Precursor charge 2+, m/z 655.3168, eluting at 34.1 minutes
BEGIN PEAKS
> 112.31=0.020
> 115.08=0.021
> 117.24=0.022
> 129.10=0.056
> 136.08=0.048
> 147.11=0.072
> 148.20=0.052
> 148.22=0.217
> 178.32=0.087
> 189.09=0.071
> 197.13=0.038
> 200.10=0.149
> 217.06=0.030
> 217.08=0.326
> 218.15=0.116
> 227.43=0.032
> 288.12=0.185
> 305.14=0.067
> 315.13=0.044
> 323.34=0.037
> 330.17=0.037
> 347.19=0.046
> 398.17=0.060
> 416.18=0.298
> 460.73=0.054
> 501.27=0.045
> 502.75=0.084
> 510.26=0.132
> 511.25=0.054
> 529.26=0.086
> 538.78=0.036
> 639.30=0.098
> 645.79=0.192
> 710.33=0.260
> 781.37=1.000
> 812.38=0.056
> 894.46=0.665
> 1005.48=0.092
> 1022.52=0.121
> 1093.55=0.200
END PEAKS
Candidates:
1. TDAQIAAEYEAK - 99%
Theoretical neutral mass: 1308.6198 Da | Matched intensity: 82% | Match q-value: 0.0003 | Order taken from the database: T1-D2
Fragment ions:
  147.11 y1
  218.15 y2
  347.19 y3
  510.26 y4
  639.30 y5
  710.33 y6
  781.37 y7
  894.46 y8
  1022.52 y9
  1093.55 y10
  217.08 b2
  288.12 b3
  416.18 b4
  529.26 b5
  129.10 y1-H2O
  330.17 y3-NH3
  1005.48 y9-NH3
  502.75 y9-H2O++
  398.17 b4-H2O
  511.25 b5-H2O
  189.09 a2
  501.27 a5
  200.10 int(AQ)
  315.13 int(DAQ)
  136.08 imm(Y)

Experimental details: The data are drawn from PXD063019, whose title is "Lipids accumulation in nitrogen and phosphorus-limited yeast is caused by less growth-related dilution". Species listed for the study: Yarrowia lipolytica and Rhodotorula toruloides. Proteins were cut into peptides with trypsin. MS/MS fragmentation: HCD.